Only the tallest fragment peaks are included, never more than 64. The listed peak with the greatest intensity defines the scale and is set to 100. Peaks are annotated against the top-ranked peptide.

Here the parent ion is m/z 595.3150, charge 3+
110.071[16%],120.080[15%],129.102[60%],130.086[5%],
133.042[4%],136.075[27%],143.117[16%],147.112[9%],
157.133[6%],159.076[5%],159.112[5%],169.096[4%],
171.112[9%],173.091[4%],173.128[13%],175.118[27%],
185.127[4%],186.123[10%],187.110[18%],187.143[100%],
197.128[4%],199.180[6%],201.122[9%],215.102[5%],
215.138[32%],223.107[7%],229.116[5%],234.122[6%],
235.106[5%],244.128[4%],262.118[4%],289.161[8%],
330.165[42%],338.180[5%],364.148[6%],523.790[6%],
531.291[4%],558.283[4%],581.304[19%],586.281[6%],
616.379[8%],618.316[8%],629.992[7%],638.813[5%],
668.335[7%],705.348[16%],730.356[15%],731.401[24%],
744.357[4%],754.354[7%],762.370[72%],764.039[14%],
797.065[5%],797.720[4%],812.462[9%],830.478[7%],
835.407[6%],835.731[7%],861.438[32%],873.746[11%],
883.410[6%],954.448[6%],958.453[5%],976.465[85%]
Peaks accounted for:
  175.118 y1 +R
  616.379 y5
  731.401 y6 +D
  201.122 b2 +TV
  338.180 b3 +H
  883.410 b8
  954.448 b9 +A
  812.462 y7-H2O
  173.128 a2
  110.071 H immonium
Ranking:
#1 TVHTVTDEAVDAELKR: fairly confident, 90%
Chemical formula: C75H126N22O28
Calculated monoisotopic mass: 1782.9112 Da
Share of listed intensity explained: 14%
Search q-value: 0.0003
Measured neutral mass: 1782.923 Da
Residues whose order the peaks leave open: T1-V2, T4-E8, A12-K15

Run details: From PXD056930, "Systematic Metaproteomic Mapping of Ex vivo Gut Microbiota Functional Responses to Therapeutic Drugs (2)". Conditions of this sample: organism: human gut metagenome; material: feces (ex vivo cultured gut microbiota). The proteins underwent trypsin digestion. Acquisition: HCD on Orbitrap Exploris 480.